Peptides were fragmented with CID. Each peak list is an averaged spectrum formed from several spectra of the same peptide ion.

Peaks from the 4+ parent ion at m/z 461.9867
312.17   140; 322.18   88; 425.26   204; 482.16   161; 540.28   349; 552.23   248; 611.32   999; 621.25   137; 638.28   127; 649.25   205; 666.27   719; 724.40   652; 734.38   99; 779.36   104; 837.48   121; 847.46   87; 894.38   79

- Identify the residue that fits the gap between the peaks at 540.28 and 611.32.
  The two peaks differ by 71.04; this matches alanine (A), residue mass 71.04.

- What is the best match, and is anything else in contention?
  ALHDDNLDNLLADIHR [firm, 99%]

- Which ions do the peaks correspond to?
  312.17 (y(2)); 322.18 (b(3)); 425.26 (y(3)); 482.16 (internal-HDDN); 540.28 (y(4)); 552.23 (b(5)); 611.32 (y(5)); 638.28 (a(6)); 649.25 (b(6)-NH3); 666.27 (b(6)); 724.40 (y(6)); 779.36 (b(7)); 837.48 (y(7)); 894.38 (b(8))

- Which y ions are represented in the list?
  y2, y3, y4, y5, y6 and y7.

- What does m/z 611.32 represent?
  Ion: y(5). m/z: 611.32. Corresponds to the last 5 residues (ADIHR), charge 1+.

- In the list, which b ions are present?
  b3, b5, b6, b7 and b8.